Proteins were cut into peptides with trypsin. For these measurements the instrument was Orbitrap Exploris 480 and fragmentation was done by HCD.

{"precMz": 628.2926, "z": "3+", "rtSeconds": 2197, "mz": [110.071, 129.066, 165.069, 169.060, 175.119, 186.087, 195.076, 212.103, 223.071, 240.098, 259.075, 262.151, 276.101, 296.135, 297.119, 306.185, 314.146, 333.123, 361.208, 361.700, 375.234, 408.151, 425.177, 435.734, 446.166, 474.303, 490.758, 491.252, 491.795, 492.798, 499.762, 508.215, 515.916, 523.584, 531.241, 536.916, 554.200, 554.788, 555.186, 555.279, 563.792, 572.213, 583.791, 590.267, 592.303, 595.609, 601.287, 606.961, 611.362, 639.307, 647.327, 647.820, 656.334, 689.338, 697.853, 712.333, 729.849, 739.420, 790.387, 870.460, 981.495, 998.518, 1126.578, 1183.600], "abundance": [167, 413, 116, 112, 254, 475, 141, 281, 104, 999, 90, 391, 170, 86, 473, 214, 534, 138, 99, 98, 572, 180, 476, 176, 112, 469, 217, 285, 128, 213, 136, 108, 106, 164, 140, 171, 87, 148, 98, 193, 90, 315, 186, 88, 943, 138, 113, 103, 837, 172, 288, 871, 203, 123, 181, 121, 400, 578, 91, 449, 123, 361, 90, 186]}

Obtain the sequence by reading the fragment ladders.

In neutral form, the 3+ precursor at m/z 628.2926 has a mass of 1881.856 Da.

y fragments, read from the C-terminus, starting with one water and one proton (19.018):
y1 175.119: +156.101 = R
y2 262.151: +87.032 = S
y3 375.234: +113.083 = L/I
y4 474.303: +99.069 = V
y5 611.362: +137.059 = H
y6 739.420: +128.058 = Q
y7 870.460: +131.040 = M
y8 998.518: +128.058 = Q
y9 1126.578: +128.060 = Q
y10 1183.600: +57.022 = G
Beyond the last y ion, up to the whole peptide (MH+): 699.26 = a gap of unknown composition

b ladder (N-terminus first), start = proton (1.007):
b? 240.098: +239.091 = a gap of unknown composition
b? 297.119: +57.021 = G
b? 425.177: +128.058 = Q
b? 572.213: +147.036 = M(+15.99)

The complement of y 1183.600 lies 128.06 from b 572.213: Q

The steps fix [239.091 Da]GQM(+15.99)QGQQMQHVLSR, where a mass stands for residues that they leave open. Any L could be I.

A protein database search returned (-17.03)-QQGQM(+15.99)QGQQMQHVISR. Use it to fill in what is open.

Gap 239.091 -> (-17.03)-QQ (239.091)
The whole peptide comes to 1881.857 Da, against 1881.856 measured.

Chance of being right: 0.99
Peaks accounted for:
- imm H, 110.071
- y_1, 175.119
- QG internal, 186.087
- a_2, 212.103
- b_2-NH3, 223.071
- b_2, 240.098
- y_2, 262.151
- QM(+15.99) internal, 276.101
- b_3, 297.119
- y_5++, 306.185
- QGQ internal, 314.146
- GQM(+15.99) internal, 333.123
- y_6-H2O++, 361.208
- y_6-NH3++, 361.700
- y_3, 375.234
- b_4-NH3, 408.151
- b_4, 425.177
- y_7++, 435.734
- y_4, 474.303
- y_8-H2O++, 490.758
- y_8-NH3++, 491.252
- y_8++, 499.762
- b_5-CH4SO, 508.215
- b_5-H2O, 554.200
- y_9-H2O++, 554.788
- b_5-NH3, 555.186
- y_9-NH3++, 555.279
- y_9++, 563.792
- b_5, 572.213
- y_10-NH3++, 583.791
- y_10++, 592.303
- precursor-CH4SO+++, 606.961
- y_5, 611.362
- y_11-H2O++, 647.327
- y_11-NH3++, 647.820
- y_11++, 656.334
- y_12-CH4SO++, 697.853
- y_12++, 729.849
- y_6, 739.420
- y_7, 870.460
- y_8-NH3, 981.495
- y_8, 998.518
- y_9, 1126.578
- y_10, 1183.600